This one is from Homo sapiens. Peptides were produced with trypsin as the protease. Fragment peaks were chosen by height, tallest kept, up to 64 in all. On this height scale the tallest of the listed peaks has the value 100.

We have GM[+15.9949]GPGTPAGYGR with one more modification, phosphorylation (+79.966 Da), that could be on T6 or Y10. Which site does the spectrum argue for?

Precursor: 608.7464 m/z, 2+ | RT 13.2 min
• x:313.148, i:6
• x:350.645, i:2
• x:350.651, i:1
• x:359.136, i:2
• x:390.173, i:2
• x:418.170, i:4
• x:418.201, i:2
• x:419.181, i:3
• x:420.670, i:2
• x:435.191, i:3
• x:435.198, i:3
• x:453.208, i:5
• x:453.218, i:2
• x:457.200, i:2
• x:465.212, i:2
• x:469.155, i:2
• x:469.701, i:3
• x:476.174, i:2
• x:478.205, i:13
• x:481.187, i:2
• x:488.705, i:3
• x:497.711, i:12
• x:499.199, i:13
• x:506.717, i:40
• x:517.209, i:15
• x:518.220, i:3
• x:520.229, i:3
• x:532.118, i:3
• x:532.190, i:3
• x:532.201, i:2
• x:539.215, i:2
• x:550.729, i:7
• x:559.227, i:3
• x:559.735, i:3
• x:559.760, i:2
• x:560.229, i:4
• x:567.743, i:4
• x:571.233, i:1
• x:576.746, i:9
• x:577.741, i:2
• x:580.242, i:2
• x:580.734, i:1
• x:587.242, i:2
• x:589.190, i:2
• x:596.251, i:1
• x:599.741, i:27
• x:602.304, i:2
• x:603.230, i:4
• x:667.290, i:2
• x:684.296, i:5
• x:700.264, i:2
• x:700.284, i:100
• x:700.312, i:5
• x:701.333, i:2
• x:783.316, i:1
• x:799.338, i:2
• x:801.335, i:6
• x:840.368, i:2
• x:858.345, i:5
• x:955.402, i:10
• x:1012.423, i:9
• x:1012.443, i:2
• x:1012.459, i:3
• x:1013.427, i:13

Take b6 at 517.209, y5 at 603.230 and y6 at 700.284: this evidence fits Y10 and not T6. The site is Y10, that is, GM[+15.9949]GPGTPAGY[+79.9663]GR.

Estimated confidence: secure
Fragment annotation: 350.645 -> y6++, 359.136 -> b4, 420.670 -> y8-H2O++, 453.208 -> b6-CH4SO, 478.205 -> y9++, 497.711 -> y10-H2O++, 499.199 -> b6-H2O, 506.717 -> y10++, 517.209 -> b6, 532.190 -> y4, 559.760 -> prec-H3PO4++, 571.233 -> y11-H2O++, 576.746 -> prec-CH4SO++, 580.242 -> y11++, 596.251 -> b7-H2O, 599.741 -> prec-H2O++, 603.230 -> y5, 667.290 -> b8-H2O, 700.284 -> y6, 783.316 -> y7-H2O, 801.335 -> y7, 858.345 -> y8, 955.402 -> y9, 1012.423 -> y10